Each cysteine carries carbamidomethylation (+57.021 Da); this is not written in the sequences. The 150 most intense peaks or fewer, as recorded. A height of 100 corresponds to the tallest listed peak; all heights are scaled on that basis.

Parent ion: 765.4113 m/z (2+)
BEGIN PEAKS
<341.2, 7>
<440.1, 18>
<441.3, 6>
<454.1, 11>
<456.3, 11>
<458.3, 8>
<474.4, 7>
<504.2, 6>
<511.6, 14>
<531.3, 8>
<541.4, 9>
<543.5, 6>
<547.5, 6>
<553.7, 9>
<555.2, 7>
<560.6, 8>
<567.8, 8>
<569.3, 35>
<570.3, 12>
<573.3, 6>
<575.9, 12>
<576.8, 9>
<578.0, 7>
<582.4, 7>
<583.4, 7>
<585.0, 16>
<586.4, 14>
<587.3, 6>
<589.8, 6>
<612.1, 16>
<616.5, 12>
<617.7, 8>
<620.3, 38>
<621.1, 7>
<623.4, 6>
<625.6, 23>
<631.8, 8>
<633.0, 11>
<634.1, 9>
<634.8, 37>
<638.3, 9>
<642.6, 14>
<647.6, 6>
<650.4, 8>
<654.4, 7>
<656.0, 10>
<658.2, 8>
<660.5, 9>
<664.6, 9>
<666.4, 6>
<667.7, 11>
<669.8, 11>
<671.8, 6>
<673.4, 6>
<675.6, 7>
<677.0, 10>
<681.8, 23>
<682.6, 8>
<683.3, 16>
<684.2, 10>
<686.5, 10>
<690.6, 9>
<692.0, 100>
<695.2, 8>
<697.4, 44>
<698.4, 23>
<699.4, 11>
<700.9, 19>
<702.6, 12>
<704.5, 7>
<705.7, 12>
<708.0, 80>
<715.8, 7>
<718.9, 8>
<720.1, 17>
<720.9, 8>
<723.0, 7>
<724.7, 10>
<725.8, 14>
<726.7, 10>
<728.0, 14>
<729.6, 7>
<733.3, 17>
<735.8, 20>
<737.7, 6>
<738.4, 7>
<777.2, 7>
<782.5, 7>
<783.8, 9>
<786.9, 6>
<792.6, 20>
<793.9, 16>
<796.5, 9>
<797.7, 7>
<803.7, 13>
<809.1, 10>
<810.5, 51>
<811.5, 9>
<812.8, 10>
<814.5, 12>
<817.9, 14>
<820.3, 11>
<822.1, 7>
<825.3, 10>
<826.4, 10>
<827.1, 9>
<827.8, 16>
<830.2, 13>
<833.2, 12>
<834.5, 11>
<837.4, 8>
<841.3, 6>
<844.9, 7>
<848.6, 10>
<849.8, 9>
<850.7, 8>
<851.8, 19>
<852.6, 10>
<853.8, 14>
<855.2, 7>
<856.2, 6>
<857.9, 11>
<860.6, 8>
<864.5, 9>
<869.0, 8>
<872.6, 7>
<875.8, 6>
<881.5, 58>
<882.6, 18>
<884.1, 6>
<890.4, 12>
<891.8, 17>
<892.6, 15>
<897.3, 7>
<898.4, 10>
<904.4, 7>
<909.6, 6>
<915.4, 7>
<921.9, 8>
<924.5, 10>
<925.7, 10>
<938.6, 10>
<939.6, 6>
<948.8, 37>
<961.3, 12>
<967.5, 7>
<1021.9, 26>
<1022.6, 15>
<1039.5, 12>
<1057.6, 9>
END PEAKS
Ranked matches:
- DRIALKLAGTEVDE (confidence 0.99)
Mods: none
Molecular formula: C65H112N18O24
Backbone bonds with an ion: 9 of 13
Order taken from the database: R2-A4, E11-D13
Interpreted peaks: 456.3 (b4) | 569.3 (b5) | 570.3 (b5 M+1) | 692.0 (b13^2+) | 697.4 (b6) | 698.4 (b6 M+1) | 708.0 (y13^2+) | 810.5 (b7) | 811.5 (b7 M+1) | 864.5 (b8-NH3) | 881.5 (b8) | 882.6 (b8 M+1) | 938.6 (b9) | 939.6 (b9 M+1) | 1039.5 (b10)

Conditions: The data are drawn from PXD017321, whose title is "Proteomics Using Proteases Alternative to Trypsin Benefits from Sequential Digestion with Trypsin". Sample organism: Schizosaccharomyces pombe OY26. Sample conditions: strain: oy26; material: whole cell lysate; extract: in-gel digest with AspN. Protease used: Asp-N. Peptides were fragmented with CID and the spectra were recorded on LTQ Orbitrap Elite. Expect fragment mass errors of up to 0.5 m/z.